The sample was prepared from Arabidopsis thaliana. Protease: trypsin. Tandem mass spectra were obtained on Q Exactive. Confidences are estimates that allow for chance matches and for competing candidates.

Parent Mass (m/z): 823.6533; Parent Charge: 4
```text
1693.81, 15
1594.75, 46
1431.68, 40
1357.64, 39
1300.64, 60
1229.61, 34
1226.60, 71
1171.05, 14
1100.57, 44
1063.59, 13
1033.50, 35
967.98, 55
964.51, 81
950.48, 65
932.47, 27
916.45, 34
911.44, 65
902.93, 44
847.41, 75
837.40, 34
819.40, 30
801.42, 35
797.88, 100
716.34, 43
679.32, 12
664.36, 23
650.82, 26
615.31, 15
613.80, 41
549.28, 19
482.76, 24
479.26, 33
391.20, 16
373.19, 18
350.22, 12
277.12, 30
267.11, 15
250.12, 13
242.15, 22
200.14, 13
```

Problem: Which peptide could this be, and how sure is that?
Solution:
1. VLHEPSSSLFEMLQVYMAEALDHFGALEK (very strong)

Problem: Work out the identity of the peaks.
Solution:
m/z 242.15: internal LQ
m/z 277.12: internal FE
m/z 350.22: b3+
m/z 373.19: internal MLQ
m/z 391.20: internal QVY
m/z 479.26: b4+
m/z 549.28: b10++
m/z 613.80: b11++
m/z 615.31: y11++
m/z 650.82: y12++
m/z 664.36: y6+
m/z 679.32: b12++
m/z 716.34: y13++
m/z 797.88: y14++
m/z 801.42: y7+
m/z 819.40: prec-NH3++++
m/z 837.40: b8+
m/z 847.41: y15++
m/z 902.93: y16-NH3++
m/z 911.44: y16++
m/z 916.45: y8+
m/z 932.47: b9-H2O+
m/z 950.48: b9+
m/z 967.98: y17++
m/z 1033.50: y18++
m/z 1100.57: y10+
m/z 1226.60: b11+
m/z 1229.61: y11+
m/z 1300.64: y12+
m/z 1357.64: b12+
m/z 1431.68: y13+
m/z 1594.75: y14+
m/z 1693.81: y15+

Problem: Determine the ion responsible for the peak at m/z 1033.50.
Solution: m/z 1033.50 = y18++; the last 18 residues (MLQVYMAEALDHFGALEK), charge 2+.